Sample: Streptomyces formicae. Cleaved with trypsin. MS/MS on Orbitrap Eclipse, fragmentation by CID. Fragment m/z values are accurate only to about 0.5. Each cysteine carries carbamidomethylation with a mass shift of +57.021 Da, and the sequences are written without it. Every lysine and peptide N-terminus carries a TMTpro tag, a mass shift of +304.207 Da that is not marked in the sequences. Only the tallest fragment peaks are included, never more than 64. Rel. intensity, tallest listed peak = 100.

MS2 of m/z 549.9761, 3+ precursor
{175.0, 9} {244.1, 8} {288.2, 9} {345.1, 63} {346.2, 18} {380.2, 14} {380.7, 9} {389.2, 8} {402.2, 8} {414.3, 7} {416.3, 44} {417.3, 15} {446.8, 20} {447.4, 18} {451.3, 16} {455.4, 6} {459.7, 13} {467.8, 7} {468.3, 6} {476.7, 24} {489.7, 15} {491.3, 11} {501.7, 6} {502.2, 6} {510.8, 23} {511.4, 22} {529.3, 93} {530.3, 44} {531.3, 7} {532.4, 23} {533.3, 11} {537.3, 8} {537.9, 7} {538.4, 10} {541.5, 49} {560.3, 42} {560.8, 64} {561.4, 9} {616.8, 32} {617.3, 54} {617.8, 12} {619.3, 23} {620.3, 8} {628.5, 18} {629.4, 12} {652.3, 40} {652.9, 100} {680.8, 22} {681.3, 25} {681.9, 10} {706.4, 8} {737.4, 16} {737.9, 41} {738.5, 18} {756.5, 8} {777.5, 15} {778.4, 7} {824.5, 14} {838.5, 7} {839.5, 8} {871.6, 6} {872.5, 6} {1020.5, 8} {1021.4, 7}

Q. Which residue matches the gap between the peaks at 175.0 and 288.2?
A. The observed gap, 113.2, agrees with the residue mass of leucine or isoleucine (L/I), 113.1.

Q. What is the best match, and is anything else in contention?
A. WGASADQVIAGLR, 99%

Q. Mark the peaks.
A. 175.0 [y1], 288.2 [y2], 345.1 [y3], 416.3 [y4], 417.3 [y4 iso1], 446.8 [b6²⁺], 491.3 [b1], 501.7 [b7-H2O²⁺], 510.8 [b7²⁺], 529.3 [y5], 530.3 [y5 iso1], 560.3 [b8²⁺], 617.3 [b9²⁺], 619.3 [b3], 620.3 [b3 iso1], 628.5 [y6], 652.3 [b10²⁺], 681.3 [b11²⁺], 706.4 [b4], 737.9 [b12²⁺], 756.5 [y7], 777.5 [b5], 778.4 [b5 iso1], 871.6 [y8], 1020.5 [b7]

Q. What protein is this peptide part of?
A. Acylhydrolase (KY5_6656c, A0A291QJN2), residues 480 to 492.

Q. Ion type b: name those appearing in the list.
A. b1, b3, b4, b5, b6, b7, b8, b9, b10, b11 and b12.